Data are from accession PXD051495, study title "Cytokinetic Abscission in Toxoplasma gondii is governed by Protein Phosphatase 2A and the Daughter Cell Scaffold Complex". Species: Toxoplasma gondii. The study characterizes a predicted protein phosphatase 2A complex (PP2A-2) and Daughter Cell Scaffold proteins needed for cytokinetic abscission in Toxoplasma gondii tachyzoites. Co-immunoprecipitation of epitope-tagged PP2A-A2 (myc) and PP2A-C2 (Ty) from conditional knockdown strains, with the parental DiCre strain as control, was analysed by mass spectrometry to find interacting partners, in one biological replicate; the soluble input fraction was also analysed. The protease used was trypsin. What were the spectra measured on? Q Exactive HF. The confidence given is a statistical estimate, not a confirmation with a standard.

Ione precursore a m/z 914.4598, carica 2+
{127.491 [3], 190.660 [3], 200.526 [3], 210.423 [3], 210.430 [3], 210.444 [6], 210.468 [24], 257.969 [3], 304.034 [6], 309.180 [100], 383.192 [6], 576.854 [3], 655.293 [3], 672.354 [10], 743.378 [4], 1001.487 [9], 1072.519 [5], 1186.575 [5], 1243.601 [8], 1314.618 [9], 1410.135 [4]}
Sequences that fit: {"IDLTAAGNAGSNAPLDAEK": 0.90}
Mods: none; Calculated monoisotopic mass: 1826.9010 Da; Explained intensity: 20%; Cleavages seen: 6 of 18; Measured neutral mass: 1826.905 Da
Peak labels:
y6: 672.354
y14: 1314.618
y10: 1001.487
y13: 1243.601
y12: 1186.575
y11: 1072.519